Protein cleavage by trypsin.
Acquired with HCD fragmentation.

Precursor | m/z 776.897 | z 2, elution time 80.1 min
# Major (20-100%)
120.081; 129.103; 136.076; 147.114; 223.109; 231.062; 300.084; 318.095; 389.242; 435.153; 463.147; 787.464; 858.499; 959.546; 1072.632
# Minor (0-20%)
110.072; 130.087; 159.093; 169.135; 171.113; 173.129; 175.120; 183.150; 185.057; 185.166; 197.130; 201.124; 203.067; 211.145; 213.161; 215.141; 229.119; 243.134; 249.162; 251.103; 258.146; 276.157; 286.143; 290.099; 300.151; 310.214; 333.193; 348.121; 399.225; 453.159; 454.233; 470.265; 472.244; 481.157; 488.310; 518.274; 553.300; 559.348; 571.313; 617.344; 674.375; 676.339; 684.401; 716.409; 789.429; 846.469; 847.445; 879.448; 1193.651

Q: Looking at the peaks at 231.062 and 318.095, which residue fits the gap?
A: The gap is 87.033, which matches serine (S), residue mass 87.032.

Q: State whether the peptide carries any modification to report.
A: No, nothing to report.

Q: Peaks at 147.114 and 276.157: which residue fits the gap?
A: The two peaks differ by 129.043; this matches glutamate (E), residue mass 129.043.

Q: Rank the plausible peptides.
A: DDSYLTALDAVLEK
Probability: 90%

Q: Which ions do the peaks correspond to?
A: [(136.076, "imm(Y)"), (959.546, "y9"), (300.084, "b3-H2O"), (318.095, "b3"), (231.062, "b2"), (1072.632, "y10"), (858.499, "y8"), (389.242, "y3"), (147.114, "y1"), (787.464, "y7"), (129.103, "y1-H2O"), (223.109, "internal SY-CO"), (463.147, "b4-H2O"), (674.375, "y6"), (559.348, "y5"), (130.087, "y1-NH3"), (258.146, "y2-H2O"), (276.157, "y2"), (215.141, "internal LT"), (251.103, "internal SY"), (203.067, "a2"), (481.157, "b4"), (488.310, "y4"), (290.099, "a3"), (399.225, "internal LDAV"), (243.134, "internal LE"), (286.143, "internal DAV"), (185.166, "internal VL-CO"), (201.124, "internal LD-CO"), (197.130, "internal LT-H2O"), (213.161, "internal VL"), (171.113, "internal AV"), (229.119, "internal LD")]

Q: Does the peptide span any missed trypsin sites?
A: No site was missed.